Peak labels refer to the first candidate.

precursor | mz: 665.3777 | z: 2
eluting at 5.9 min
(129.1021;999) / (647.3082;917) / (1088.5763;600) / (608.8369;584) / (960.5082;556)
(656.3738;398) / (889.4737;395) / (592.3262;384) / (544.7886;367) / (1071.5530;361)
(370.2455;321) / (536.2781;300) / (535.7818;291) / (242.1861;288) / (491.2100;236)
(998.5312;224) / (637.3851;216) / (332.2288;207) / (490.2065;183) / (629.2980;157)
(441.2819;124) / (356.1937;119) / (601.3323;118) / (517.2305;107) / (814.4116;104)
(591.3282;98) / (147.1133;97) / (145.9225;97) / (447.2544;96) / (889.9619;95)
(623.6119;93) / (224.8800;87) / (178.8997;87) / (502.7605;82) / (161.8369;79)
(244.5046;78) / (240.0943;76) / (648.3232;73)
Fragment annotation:
y1-18	129.10
y1	147.11
b2	242.19
y3	332.23
b3	370.25
b4	441.28
y4	447.25
y10-18^2+	535.78
y10-17^2+	536.28
y10^2+	544.79
b11^2+	592.33
y11^2+	608.84
precursor-18^2+	656.37
y8	889.47
y9	960.51
b9	998.53
y10-17	1071.55
y10	1088.58
Potential peptides:
* IKQAGQEKDGKK, confident, 99%
Chemical formula: C56H100N18O19
Calculated monoisotopic mass: 1328.7412 Da
Share of listed intensity explained: 68%
Bonds covered: 7 of 11
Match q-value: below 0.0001
Protein's organism: Akkermansia muciniphila
Order not fixed by the main ion series: G5-K8, G10-K11

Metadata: Biological source: Akkermansia muciniphila ATCC BAA-835. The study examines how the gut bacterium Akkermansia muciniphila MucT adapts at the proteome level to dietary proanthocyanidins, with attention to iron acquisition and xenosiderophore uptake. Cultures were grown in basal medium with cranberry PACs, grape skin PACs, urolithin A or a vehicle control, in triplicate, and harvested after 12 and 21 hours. Sample conditions: strain: MucT (ATCC BAA-835); material: cells; medium: basal medium; treatment: vehicle control; time: 21 h. For digestion, trypsin was used. These are HCD spectra acquired on Orbitrap Exploris 480.